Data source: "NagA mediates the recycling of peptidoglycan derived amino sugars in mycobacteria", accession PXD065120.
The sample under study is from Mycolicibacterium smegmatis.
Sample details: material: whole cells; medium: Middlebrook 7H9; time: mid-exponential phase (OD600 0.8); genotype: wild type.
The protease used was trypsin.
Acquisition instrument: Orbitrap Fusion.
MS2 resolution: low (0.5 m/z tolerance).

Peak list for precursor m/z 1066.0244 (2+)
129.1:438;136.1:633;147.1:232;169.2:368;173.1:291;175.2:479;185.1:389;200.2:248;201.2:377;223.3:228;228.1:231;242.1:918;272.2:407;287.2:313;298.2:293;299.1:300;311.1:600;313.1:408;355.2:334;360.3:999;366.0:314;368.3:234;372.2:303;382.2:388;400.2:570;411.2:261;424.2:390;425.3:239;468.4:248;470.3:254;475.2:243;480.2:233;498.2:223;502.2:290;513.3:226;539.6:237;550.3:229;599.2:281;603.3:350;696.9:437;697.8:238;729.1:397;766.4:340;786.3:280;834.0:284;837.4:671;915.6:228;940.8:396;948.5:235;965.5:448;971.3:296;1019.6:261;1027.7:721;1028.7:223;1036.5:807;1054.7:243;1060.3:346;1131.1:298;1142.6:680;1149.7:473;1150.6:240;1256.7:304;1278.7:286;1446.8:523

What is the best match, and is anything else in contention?
- GALASIGDPAELAQAYQDGGAR	99%

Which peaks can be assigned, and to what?
  175.2 y1
  360.3 y4
  475.2 y5
  603.3 y6
  766.4 y7
  837.4 y8
  965.5 y9
  1036.5 y10
  1149.7 y11
  1278.7 y12
  1446.8 y14
  129.1 b2
  242.1 b3
  313.1 b4
  400.2 b5
  513.3 b6
  228.1 y2-H2O
  948.5 y9-NH3
  382.2 b5-H2O
  372.2 a5
  136.1 Imm-Y
  1150.6 y11 isotope

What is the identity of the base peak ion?
The ion at m/z 360.3 is y4, corresponding to the last 4 residues (GGAR), charge 1+.

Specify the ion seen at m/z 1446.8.
Peak at m/z 1446.8, assigned y14: the last 14 residues (PAELAQAYQDGGAR), charge 1+.